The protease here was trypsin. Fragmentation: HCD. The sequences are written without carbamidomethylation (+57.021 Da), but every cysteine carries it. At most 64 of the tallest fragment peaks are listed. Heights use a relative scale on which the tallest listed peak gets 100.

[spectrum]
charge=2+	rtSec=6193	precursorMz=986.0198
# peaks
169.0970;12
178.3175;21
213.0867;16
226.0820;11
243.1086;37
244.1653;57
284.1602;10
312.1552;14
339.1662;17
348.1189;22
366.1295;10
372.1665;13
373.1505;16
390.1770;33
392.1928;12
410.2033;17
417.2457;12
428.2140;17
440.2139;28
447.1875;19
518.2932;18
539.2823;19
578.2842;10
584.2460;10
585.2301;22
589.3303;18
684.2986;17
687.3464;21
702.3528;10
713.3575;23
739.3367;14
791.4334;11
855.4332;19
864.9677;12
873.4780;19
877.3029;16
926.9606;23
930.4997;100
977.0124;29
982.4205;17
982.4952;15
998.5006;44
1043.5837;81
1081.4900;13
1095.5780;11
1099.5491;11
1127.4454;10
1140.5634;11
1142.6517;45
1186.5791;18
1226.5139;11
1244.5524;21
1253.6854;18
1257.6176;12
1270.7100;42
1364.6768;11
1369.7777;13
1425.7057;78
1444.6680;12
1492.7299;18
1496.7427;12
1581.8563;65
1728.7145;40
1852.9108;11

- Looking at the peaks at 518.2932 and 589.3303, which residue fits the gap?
  The gap amounts to 71.0371; the matching residue is alanine (A) at residue mass 71.0371.

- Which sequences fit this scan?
  QNFPDVQVIGGNIATGAAAK - near certain

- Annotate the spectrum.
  [(417.25, "y5"), (518.29, "y6"), (589.33, "y7"), (873.48, "y10"), (930.50, "y11"), (1043.58, "y12"), (1142.65, "y13"), (1270.71, "y14"), (1369.78, "y15"), (1581.86, "y17"), (791.43, "y17^2"), (864.97, "y18^2"), (243.11, "b2"), (390.18, "b3"), (1253.69, "y14-17"), (226.08, "b2-17"), (372.17, "b3-18"), (373.15, "b3-17"), (584.25, "b5-18"), (585.23, "b5-17"), (684.30, "b6-17"), (977.01, "precursor-18^2"), (213.09, "internal-PD"), (312.16, "internal-PDV"), (440.21, "internal-PDVQ"), (539.28, "internal-PDVQV")]

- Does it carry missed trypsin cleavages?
  Missed cleavages: none.